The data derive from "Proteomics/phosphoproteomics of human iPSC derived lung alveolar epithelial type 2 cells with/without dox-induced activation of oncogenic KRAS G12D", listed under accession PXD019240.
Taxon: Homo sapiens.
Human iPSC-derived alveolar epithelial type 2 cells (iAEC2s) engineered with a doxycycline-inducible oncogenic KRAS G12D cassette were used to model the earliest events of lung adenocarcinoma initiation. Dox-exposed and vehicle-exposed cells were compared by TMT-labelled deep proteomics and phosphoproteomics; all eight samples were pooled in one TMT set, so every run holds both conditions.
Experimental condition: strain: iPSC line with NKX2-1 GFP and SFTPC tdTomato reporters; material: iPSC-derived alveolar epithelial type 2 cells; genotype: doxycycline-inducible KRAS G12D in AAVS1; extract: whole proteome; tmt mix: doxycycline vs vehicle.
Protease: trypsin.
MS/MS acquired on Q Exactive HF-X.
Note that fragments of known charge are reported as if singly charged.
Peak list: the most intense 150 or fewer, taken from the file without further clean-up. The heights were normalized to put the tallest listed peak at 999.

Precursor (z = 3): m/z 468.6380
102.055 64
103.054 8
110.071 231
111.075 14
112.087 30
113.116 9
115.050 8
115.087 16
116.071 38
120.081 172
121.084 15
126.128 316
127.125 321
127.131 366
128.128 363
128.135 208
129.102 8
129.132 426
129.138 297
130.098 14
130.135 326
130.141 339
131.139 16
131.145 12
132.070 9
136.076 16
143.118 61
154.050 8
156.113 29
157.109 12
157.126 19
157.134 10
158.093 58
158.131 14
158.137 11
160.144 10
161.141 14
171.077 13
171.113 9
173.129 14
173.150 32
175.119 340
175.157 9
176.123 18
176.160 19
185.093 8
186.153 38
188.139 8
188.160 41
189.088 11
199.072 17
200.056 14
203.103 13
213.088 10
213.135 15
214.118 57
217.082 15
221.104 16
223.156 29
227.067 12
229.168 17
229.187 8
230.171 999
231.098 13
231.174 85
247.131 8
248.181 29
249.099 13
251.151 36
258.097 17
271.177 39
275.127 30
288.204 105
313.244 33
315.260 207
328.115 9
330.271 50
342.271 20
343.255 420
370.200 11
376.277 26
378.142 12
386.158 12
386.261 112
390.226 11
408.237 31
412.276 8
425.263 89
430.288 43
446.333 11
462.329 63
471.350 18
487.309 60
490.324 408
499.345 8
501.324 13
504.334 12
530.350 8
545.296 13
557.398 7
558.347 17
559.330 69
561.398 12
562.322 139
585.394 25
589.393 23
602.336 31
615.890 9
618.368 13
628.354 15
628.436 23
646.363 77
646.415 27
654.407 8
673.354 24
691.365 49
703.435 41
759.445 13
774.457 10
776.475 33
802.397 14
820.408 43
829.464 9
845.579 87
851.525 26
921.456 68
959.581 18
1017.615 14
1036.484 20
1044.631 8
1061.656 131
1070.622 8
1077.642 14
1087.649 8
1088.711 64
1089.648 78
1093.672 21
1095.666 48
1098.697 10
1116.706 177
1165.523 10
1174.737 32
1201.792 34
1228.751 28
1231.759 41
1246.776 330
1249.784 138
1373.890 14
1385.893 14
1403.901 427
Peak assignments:
mz,ion
175.12,y1 +R
288.20,y2 +L
845.58,y5 +SLK[+229.1629]
1061.66,y7 +SE
343.26,b1 +[+229.1629]-L
430.29,b2 +S
559.33,b3 +E
646.36,b4 +S
759.45,b5 +L
1116.71,b6 +K[+229.1629]
157.11,y1-H2O
158.09,y1-NH3
271.18,y2-NH3
628.44,y3-NH3
1044.63,y7-NH3
412.28,b2-H2O
628.35,b4-H2O
1098.70,b6-H2O
315.26,a1
618.37,a4
1088.71,a6
1403.90,parent
102.06,Imm-E
112.09,Imm-R-NH3
230.17,tag ion
126.13,reporter ion
127.13,reporter ion
127.13,reporter ion
128.13,reporter ion
128.14,reporter ion
129.13,reporter ion
129.14,reporter ion
130.14,reporter ion
130.14,reporter ion
131.14,reporter ion
131.15,reporter ion
176.12,y1 M+1
231.17,tag ion M+1
Sequences that fit: {"[+229.1629]-LSESLK[+229.1629]LR": "near certain, 99%"}
Modifications: a TMT 6/10/11-plex tag on the N-terminus and a TMT 6/10/11-plex tag on K6
Monoisotopic mass: 1402.8913 Da
Error: +0.6 ppm
Bond coverage: 7 of 7
Residues the ladder does not order: none